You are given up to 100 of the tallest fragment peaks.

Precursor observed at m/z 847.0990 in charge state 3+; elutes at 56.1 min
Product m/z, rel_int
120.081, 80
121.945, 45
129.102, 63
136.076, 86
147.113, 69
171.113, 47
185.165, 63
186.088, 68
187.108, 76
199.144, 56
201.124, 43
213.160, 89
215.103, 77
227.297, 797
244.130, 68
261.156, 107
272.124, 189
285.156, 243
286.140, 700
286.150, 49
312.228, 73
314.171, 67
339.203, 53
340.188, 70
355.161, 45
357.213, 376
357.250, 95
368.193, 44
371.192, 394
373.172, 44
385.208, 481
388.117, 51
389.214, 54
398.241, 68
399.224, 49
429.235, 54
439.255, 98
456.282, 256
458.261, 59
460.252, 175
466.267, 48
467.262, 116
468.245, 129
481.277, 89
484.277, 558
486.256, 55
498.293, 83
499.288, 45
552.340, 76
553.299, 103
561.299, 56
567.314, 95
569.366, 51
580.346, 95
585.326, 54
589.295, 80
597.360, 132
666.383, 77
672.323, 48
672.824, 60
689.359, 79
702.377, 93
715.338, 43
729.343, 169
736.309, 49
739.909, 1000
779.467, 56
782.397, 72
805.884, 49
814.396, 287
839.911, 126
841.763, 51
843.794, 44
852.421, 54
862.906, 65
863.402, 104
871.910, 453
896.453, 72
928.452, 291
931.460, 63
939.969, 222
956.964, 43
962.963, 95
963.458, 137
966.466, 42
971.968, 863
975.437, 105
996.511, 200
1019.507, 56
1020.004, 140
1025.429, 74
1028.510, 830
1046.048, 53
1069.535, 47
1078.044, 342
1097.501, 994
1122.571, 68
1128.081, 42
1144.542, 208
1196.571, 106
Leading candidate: IGDVVLSIDGINAQGM(ox)THLEAQNK (0.99)
Chemical formula: C107H179N31O38S
Precursor error: +0.1 ppm
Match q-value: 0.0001
Precursor neutral mass: 2538.275 Da
Annotated peaks: 971.968 = y18^2+, 1028.510 = y19^2+, 286.140 = b3, 484.277 = b5, 385.208 = b4, 871.910 = y16^2+, 371.192 = int GDVV, 357.213 = a4, 1078.044 = y20^2+, 928.452 = y17^2+, 814.396 = y15^2+, 456.282 = a5, 939.969 = y18-CH4SO^2+, 1144.542 = y10, 996.511 = y19-CH4SO^2+, 272.124 = int GDV, 460.252 = y4, 729.343 = y13^2+, 1020.004 = y19-NH3^2+, 963.458 = y18-NH3^2+, 597.360 = b6, 839.911 = y16-CH4SO^2+, 261.156 = y2, 863.402 = y16-NH3^2+, 962.963 = y18-H2O^2+, 702.377 = y6, 213.160 = int VL, 589.295 = y5, 666.383 = b7-H2O, 215.103 = int DV, 187.108 = int DV-CO, 312.228 = int VVL, 782.397 = y15-CH4SO^2+, 896.453 = y17-CH4SO^2+, 147.113 = y1, 244.130 = y2-NH3, 314.171 = int DVV, 862.906 = y16-H2O^2+, 185.165 = int VL-CO, 129.102 = y1-H2O, 672.824 = y12^2+ 13C, 1019.507 = y19-H2O^2+, 779.467 = b8-H2O, 199.144 = int VV, 389.214 = y3, 429.235 = int LSID, 1046.048 = y20-CH4SO^2+, 569.366 = a6, 805.884 = y15-NH3^2+, 399.224 = int IDGI, 672.323 = y12^2+, 466.267 = b5-H2O, 1069.535 = y20-NH3^2+, 171.113 = b2, 373.172 = int SIDG, 201.124 = int LS
Probable co-eluting peptide: NAVITVPAYFNDSQR/2 at m/z 847.93, with 186.088 = b2, 285.156 = b3, 398.241 = b4, 499.288 = b5, 1097.501 = y9, 1196.571 = y10

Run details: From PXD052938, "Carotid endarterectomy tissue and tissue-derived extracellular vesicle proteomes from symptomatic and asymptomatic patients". Sample: Homo sapiens. Enzyme used for proteolysis: trypsin. Spectra were recorded on Orbitrap Exploris 480 using HCD fragmentation.